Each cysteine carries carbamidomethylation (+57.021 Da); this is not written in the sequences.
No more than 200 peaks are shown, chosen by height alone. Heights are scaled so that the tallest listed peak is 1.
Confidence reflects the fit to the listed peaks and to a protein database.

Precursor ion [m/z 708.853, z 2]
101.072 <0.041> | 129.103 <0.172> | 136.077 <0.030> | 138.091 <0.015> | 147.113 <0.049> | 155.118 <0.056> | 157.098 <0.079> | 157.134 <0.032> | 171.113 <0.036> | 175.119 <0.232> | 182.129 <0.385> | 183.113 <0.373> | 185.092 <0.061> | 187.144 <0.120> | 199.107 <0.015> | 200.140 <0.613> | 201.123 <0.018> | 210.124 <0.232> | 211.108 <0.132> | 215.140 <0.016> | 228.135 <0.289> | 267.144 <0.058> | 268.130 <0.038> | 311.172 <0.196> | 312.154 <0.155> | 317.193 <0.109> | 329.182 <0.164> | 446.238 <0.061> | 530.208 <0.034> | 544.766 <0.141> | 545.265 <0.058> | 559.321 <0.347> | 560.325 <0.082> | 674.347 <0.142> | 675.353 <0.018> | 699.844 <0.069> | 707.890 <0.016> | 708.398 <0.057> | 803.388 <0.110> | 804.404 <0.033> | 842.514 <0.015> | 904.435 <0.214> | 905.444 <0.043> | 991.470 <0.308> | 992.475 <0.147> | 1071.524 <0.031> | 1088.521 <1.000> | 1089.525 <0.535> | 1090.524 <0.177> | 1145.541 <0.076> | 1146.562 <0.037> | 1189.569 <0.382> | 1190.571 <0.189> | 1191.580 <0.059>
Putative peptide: QVTPSTEDLEAAR
Probability: 99%
Competing matches: n/a
Modifications: none; Monoisotopic mass: 1415.6892 Da; Matched intensity: 85%; Bonds covered: 10 of 12; Source protein: Uncharacterized protein (LMXM_17_0010, E9ARC2); Location: 539-551; Protein's organism: Leishmania mexicana; Observed mass: 1415.691 Da; Order taken from the database: Q1-V2
Identified fragments:
y(1)	175.119
y(3)	317.193
y(4)	446.238
y(5)	559.321
y(6)	674.347
y(7)	803.388
y(8)	904.435
y(9)	991.470
y(10)	1088.521
y(10)^2	544.766
y(11)	1189.569
b(2)	228.135
b(3)	329.182
b(2)-18	210.124
b(2)-17	211.108
b(3)-18	311.172
b(3)-17	312.154
a(1)	101.072
a(2)	200.140
parent-18^2	699.844
int. PS-28	157.098
int. TP-28	171.113
int. VT-18	183.113
int. PS	185.092
int. TP	199.107
int. VT	201.123
int. PSTED	530.208
y(10)^2 13C	545.265
y(5) 13C	560.325
y(6) 13C	675.353
y(8) 13C	905.444
y(9) 13C	992.475
y(10) 13C	1089.525
y(10) 13C2	1090.524
y(11) 13C	1190.571
y(11) 13C2	1191.580

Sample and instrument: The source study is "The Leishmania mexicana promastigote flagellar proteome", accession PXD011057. Taxon: Leishmania mexicana MHOM/GT/2001/U1103. The sample: run type: fraction series; time: promastigote stage; material: deflagellated cell bodies; extract: detergent-soluble (1% octylglucoside supernatant); fraction: gel slice 3. Protease for the digest: trypsin. MS/MS acquired on Q Exactive.